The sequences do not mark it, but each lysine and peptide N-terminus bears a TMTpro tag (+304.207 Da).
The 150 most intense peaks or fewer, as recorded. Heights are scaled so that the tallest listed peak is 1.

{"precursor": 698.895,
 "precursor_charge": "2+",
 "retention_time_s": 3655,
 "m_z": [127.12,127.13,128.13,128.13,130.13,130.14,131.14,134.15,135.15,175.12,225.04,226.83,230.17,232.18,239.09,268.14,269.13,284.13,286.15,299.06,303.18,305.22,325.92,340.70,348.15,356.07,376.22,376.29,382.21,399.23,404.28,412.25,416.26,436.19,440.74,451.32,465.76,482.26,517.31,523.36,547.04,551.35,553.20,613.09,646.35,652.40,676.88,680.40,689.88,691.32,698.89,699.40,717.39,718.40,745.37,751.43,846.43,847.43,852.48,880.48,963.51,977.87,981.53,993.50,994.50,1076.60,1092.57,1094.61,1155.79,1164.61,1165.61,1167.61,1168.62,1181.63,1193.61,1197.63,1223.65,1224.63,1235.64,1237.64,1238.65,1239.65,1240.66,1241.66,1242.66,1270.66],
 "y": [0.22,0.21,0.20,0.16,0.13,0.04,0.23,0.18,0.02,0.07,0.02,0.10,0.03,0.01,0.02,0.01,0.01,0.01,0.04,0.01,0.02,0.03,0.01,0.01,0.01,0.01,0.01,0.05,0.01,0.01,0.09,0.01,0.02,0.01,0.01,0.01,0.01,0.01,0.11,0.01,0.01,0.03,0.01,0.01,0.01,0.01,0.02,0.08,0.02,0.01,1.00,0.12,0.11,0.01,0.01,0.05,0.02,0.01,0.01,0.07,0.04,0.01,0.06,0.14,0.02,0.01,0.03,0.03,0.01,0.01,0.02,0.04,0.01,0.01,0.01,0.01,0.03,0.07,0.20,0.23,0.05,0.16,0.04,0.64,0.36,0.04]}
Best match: VFEAETLQR (confidence 0.99)
Formula: C56[13C]7H102N14[15N]2O19 | Calculated mass: 1395.7683 Da | Backbone bonds with an ion: 8 of 8 | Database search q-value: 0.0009
What each peak is: 175.12 -> y1 +R, 303.18 -> y2 +Q, 416.26 -> y3 +L, 517.31 -> y4 +T, 646.35 -> y5 +E, 717.39 -> y6 +A, 846.43 -> y7 +E, 993.50 -> y8 +F, 404.28 -> b1 +V, 551.35 -> b2 +F, 680.40 -> b3 +E, 751.43 -> b4 +A, 880.48 -> b5 +E, 981.53 -> b6 +T, 1094.61 -> b7 +L, 286.15 -> y2-NH3, 399.23 -> y3-NH3, 963.51 -> b6-H2O, 1076.60 -> b7-H2O, 376.29 -> a1, 523.36 -> a2, 652.40 -> a3, 852.48 -> a5, 689.88 -> precursor-H2O^2, 698.89 -> precursor^2, 348.15 -> int FEA, 305.22 -> whole tag, 127.12 -> tag reporter, 127.13 -> tag reporter, 128.13 -> tag reporter, 128.13 -> tag reporter, 130.13 -> tag reporter, 130.14 -> tag reporter, 131.14 -> tag reporter, 134.15 -> tag reporter, 135.15 -> tag reporter, 699.40 -> precursor^2 isotope, 718.40 -> y6 isotope, 847.43 -> y7 isotope, 994.50 -> y8 isotope

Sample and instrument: Digestion was done with trypsin. Acquisition was done on Orbitrap Fusion Lumos.